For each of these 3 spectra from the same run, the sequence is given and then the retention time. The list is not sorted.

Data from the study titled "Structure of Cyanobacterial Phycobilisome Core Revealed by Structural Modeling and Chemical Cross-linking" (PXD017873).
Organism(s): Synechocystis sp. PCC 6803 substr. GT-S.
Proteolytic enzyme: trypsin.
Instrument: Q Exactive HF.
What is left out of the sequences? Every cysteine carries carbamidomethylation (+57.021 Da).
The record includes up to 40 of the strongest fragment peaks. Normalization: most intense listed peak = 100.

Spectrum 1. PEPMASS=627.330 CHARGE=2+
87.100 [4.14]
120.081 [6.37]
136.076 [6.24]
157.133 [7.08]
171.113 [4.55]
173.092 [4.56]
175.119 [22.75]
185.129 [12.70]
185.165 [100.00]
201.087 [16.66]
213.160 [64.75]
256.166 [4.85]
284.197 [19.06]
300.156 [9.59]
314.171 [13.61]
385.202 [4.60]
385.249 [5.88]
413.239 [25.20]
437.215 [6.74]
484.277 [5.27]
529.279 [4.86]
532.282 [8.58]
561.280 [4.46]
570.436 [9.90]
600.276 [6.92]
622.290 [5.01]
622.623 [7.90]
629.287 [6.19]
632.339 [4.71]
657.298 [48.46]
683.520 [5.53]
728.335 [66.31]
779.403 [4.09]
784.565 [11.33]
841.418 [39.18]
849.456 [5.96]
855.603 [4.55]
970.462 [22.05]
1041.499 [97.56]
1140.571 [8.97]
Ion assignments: 175.119: y1 +R; 437.215: y3 +FD; 600.276: y4 +Y; 657.298: y5 +G; 728.335: y6 +A; 841.418: y7 +I; 970.462: y8 +E; 1041.499: y9 +A; 1140.571: y10 +V; 213.160: b2 +IV; 284.197: b3 +A; 413.239: b4 +E; 185.165: a2; 157.133: internal IA-CO; 171.113: internal VA; 173.092: internal AE-CO; 185.129: internal IA; 201.087: internal AE; 300.156: internal VAE; 314.171: internal AEI; 120.081: immonium F; 136.076: immonium Y
Candidates:
* IVAEIAGYFDR, 99%
Recorded at 60.0 min

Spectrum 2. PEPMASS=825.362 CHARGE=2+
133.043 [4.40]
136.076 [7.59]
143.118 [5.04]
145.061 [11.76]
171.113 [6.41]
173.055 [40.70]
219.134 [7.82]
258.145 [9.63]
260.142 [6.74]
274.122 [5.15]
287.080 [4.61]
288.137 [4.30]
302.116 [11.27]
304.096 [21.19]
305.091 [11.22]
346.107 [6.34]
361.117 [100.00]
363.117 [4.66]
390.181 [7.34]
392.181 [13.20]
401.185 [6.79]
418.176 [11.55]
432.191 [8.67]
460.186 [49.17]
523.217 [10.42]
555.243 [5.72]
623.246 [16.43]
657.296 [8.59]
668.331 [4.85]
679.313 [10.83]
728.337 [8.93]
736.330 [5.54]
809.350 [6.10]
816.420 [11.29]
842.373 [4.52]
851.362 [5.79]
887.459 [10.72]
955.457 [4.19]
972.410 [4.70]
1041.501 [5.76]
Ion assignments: 219.134: y2 +LS; 523.217: y5 +CSG; 173.055: b1 +(+43.01)-E; 304.096: b2 +M; 361.117: b3 +G; 460.186: b4 +V; 623.246: b5 +Y; 736.330: b6 +L; 851.362: b7 +D; 258.145: y3-H2O; 145.061: a1; 432.191: a4; 143.118: internal GL-CO; 171.113: internal GL; 274.122: internal IC; 287.080: internal CSG-H2O; 288.137: internal MGV; 305.091: internal CSG; 392.181: internal YLD; 418.176: internal ICSG; 555.243: internal YLDY; 133.043: immonium C(cam); 136.076: immonium Y
Candidates:
* (+43.01)-EMGVYLDYICSGLS, 90%
Recorded at 94.0 min

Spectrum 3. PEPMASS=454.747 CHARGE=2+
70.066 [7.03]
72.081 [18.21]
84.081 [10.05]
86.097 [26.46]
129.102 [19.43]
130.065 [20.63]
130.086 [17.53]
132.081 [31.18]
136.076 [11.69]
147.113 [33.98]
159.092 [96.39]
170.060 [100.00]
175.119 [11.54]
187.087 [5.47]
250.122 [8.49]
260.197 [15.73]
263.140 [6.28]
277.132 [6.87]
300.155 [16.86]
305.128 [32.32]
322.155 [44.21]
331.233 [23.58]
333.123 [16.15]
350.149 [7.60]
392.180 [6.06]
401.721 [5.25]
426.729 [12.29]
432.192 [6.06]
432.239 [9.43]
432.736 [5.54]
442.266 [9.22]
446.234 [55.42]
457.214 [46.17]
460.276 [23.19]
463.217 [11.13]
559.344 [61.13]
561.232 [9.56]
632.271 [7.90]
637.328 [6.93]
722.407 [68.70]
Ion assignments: 147.113: y1 +K; 260.197: y2 +L; 331.233: y3 +A; 460.276: y4 +E; 559.344: y5 +V; 722.407: y6 +Y; 350.149: b2 +WY; 129.102: y1-H2O; 130.086: y1-NH3; 442.266: y4-H2O; 322.155: a2; 446.234: precursor-NH3 2+; 263.140: internal YV; 300.155: internal VEA; 392.180: internal YVE; 463.217: internal YVEA; 72.081: immonium V; 84.081: immonium K-NH3; 86.097: immonium L/I; 136.076: immonium Y; 159.092: immonium W
Candidates:
* WYVEALK, 99%
Recorded at 50.5 min